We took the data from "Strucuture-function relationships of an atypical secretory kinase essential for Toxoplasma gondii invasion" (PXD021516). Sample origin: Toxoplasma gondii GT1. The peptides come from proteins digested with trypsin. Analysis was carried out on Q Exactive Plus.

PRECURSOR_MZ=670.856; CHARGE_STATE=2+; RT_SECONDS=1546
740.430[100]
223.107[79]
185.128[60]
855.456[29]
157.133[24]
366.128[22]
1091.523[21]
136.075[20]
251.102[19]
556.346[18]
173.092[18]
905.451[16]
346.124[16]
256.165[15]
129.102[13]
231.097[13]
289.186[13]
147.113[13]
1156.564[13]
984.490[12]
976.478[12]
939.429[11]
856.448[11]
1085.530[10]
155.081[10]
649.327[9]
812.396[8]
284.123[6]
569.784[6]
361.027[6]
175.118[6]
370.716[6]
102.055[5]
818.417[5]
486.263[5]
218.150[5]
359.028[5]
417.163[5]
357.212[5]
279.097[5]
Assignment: LAATEDPSPAVAAK
Probability correct: 0.99
Modifications: none; Elemental formula: C58H97N15O21; Monoisotopic mass: 1339.6983 Da; Share of listed intensity explained: 57%; Backbone bonds with an ion: 9 of 13; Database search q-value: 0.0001; Protein: Uncharacterized protein (TGGT1_265180, S7UI07); Location: 13-26; Precursor neutral mass: 1339.697 Da; Order taken from the database: L1-A2, P7-S8, P9-V11
Peaks accounted for:
y8	740.430
b2	185.128
y9	855.456
a2	157.133
y6	556.346
AT internal	173.092
TED internal	346.124
b3	256.165
y1-18	129.102
TE internal	231.097
y3	289.186
y1	147.113
y10	984.490
AT-18 internal	155.081
y12-18^2+	569.784
y8^2+	370.716
immonium E	102.055
y2	218.150
ATED internal	417.163
b4	357.212